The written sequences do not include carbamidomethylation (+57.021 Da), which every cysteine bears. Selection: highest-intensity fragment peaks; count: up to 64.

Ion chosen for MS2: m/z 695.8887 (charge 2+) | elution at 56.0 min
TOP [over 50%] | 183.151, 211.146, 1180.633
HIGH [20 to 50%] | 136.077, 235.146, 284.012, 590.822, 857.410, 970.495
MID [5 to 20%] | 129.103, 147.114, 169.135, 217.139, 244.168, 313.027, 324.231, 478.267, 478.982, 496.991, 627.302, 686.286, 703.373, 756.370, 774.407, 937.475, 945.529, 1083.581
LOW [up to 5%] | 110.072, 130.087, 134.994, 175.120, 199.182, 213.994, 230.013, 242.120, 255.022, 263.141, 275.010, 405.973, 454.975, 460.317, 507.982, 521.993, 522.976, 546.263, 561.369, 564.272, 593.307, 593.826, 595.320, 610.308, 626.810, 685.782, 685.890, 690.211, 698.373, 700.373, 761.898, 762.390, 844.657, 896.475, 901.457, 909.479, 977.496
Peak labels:
  147.114 y1
  244.168 y2
  478.267 y4
  857.410 y7
  970.495 y8
  1083.581 y9
  1180.633 y10
  590.822 y10(2+)
  211.146 b2
  129.103 y1-H2O
  130.087 y1-NH3
  183.151 a2
  324.231 IPL internal
  703.373 PLITYD internal
  136.077 immonium Y
Suggested sequence: PIPLITYDAYPK
Probability correct: 99%
Formula: C68H103N13O18
Error: +6.1 ppm
Explained intensity: 62%
Bond coverage: 7 of 11
Protein: N-chimaerin (CHN1, P15882)
Position in protein: 351-362
Taxon: Homo sapiens
Measured neutral mass: 1389.763 Da

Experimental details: The sample was obtained from Homo sapiens. Fragmentation | HCD.